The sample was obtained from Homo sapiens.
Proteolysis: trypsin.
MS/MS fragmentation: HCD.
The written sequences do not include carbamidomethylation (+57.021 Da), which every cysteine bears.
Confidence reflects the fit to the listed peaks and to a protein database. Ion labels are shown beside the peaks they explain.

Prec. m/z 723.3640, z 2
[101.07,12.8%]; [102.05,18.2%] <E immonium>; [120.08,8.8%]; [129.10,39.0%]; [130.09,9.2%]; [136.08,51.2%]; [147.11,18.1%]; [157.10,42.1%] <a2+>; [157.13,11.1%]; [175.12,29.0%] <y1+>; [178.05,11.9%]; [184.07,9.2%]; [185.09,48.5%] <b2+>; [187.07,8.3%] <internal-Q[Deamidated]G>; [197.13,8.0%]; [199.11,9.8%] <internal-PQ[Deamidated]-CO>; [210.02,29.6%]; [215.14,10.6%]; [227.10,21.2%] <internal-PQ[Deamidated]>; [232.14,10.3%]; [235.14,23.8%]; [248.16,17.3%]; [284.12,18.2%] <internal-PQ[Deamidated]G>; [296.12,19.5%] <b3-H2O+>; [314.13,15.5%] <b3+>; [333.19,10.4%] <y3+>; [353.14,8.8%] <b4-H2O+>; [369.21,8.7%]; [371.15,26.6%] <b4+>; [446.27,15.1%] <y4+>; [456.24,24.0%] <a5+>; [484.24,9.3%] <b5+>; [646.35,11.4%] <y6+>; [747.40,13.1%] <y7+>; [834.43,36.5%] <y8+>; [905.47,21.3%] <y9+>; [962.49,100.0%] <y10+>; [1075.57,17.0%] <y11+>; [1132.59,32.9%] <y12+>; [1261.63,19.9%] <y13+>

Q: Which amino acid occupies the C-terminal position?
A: R, that is, arginine.

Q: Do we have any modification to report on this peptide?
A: Yes, report deamidation on Q3.

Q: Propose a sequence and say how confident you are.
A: SPQ[Deamidated]GLGASTAEISAR
Confidence in the match: confident, 99%